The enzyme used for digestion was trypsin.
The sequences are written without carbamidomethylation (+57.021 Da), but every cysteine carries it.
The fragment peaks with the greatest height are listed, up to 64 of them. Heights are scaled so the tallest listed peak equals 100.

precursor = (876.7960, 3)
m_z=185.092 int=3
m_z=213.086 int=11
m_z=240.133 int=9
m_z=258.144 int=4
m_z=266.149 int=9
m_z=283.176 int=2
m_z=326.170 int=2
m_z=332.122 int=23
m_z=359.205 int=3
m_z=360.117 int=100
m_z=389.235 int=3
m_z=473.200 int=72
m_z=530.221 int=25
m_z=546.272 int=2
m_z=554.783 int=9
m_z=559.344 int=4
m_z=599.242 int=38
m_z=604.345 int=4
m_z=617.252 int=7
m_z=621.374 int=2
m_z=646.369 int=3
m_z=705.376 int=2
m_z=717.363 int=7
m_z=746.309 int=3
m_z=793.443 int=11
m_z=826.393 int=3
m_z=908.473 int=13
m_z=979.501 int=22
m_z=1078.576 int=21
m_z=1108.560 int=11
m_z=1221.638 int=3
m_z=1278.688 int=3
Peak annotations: 258.144 y2-H2O | 266.149 b2-NH3 | 283.176 b2 | 389.235 y3 | 546.272 b9-NH3++ | 554.783 b9++ | 559.344 y5 | 604.345 b5-NH3 | 621.374 b5 | 646.369 y6 | 717.363 b12-H2O++ | 793.443 y7 | 908.473 y8 | 979.501 y9 | 1078.576 y10 | 1108.560 b9 | 1221.638 b10 | 1278.688 y12
Peptide: (+26)-QKPQITEEQLETVVADFSGLLEK
Estimated confidence: fairly high, 85%
Modifications: an acetaldehyde adduct on the N-terminus